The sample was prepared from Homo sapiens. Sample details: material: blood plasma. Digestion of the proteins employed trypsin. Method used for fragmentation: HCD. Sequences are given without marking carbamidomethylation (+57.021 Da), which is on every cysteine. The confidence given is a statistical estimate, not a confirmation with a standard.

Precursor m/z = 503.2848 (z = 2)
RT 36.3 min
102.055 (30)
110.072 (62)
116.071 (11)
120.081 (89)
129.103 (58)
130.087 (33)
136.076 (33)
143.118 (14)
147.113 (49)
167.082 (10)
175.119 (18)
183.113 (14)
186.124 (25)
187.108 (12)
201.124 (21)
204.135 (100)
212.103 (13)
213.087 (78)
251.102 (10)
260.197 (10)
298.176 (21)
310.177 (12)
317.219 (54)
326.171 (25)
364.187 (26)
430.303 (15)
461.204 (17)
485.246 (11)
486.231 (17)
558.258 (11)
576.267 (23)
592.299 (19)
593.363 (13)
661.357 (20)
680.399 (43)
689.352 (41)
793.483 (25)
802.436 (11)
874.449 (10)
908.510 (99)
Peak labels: 129.103 -> y1-H2O, 130.087 -> y1-NH3, 136.076 -> immonium Y, 147.113 -> y1, 183.113 -> LS-H2O internal, 186.124 -> y2-H2O, 187.108 -> y2-NH3, 201.124 -> LS internal, 204.135 -> y2, 213.087 -> b2, 251.102 -> SY internal, 298.176 -> a3, 317.219 -> y3, 326.171 -> b3, 364.187 -> LSY internal, 430.303 -> y4, 558.258 -> b5-H2O, 576.267 -> b5, 593.363 -> y5, 661.357 -> a6, 680.399 -> y6, 689.352 -> b6, 793.483 -> y7, 802.436 -> b7, 908.510 -> y8
Peptide: PN(deam)LSYIIGK - 0.99
PTMs: deamidation on N2
Theoretical neutral mass: 1004.5542 Da
Mass error: +0.8 ppm
Intensity explained: 72%
From protein: Complement C3 (C3, P01024)
Protein positions: 1616-1624
Species: Homo sapiens